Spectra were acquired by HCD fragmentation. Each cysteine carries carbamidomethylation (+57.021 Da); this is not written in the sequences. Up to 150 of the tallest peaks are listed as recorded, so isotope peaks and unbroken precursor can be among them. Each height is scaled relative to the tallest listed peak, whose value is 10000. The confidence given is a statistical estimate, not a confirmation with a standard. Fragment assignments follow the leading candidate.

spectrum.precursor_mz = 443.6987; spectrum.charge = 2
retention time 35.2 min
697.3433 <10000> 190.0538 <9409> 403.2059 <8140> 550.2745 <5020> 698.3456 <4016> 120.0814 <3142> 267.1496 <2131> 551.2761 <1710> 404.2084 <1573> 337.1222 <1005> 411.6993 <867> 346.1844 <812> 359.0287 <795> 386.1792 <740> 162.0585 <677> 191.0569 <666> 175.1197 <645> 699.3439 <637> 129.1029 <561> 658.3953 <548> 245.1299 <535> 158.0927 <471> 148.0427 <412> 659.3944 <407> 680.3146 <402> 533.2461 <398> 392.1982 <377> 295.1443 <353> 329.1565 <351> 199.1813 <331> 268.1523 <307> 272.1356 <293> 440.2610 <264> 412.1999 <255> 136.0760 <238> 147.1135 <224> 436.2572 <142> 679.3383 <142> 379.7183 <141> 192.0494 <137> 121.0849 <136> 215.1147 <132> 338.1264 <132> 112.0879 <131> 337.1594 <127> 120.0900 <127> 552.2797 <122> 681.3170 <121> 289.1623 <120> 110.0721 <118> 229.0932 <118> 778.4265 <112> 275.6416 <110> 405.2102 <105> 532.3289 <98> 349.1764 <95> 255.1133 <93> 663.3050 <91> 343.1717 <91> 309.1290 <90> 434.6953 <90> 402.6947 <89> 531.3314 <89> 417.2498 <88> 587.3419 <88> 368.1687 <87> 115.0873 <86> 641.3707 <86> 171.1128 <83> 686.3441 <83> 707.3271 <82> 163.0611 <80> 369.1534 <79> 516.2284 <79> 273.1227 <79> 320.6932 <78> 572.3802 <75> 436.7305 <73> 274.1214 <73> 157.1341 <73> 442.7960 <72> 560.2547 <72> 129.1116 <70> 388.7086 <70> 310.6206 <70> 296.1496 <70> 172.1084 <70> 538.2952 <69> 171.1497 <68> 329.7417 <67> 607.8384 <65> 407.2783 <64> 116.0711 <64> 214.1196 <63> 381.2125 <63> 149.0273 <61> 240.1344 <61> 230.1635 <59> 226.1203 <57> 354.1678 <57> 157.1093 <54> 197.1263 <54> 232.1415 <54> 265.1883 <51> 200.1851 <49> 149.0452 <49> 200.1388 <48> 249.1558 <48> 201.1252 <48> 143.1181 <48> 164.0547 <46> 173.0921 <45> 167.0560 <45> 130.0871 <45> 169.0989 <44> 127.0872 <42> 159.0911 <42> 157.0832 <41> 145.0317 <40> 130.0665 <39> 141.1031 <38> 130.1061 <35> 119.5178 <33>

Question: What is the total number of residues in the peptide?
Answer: The peptide is 8 residues long.

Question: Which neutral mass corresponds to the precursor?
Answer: M = (m/z − 1.00728) × 2 = 885.383 Da.

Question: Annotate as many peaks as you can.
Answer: y1 +R (175.1197) | y2 +G (232.1415) | y3 +G (289.1623) | y4 +G (346.1844) | y5 +G (403.2059) | y6 +F (550.2745) | y6++ (275.6416) | y7 +F (697.3433) | y7++ (349.1764) | b1 +(ac)-M(ox) (190.0538) | b2 +F (337.1222) | y1-H2O (157.1093) | y1-NH3 (158.0927) | y2-NH3 (215.1147) | y3-NH3 (272.1356) | y4-NH3 (329.1565) | y5-NH3 (386.1792) | y6-NH3 (533.2461) | y7-NH3 (680.3146) | b2-CH4SO (273.1227) | a1 (162.0585) | a2 (309.1290) | precursor-CH4SO++ (411.6993) | precursor-H2O++ (434.6953) | int GGGG (229.0932) | int FF-CO (267.1496) | int FF (295.1443) | imm. R-NH3 (112.0879) | imm. F (120.0814) | imm. F isotope (121.0849) | a1 isotope (163.0611) | b1 isotope (191.0569) | int FF-CO isotope (268.1523) | int FF isotope (296.1496) | b2 isotope (338.1264) | y5 isotope (404.2084) | y5 2nd isotope (405.2102) | precursor-CH4SO++ isotope (412.1999) | y6 isotope (551.2761) | y6 2nd isotope (552.2797) | y7-NH3 isotope (681.3170) | y7 isotope (698.3456) | y7 2nd isotope (699.3439)

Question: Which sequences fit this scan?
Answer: (ac)-M(ox)FFGGGGR 0.99

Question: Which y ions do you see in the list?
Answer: y1, y2, y3, y4, y5, y6 and y7.

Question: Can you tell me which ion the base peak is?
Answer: m/z 697.3433 is due to y7, that is, the last 7 residues (FFGGGGR), charge 1+.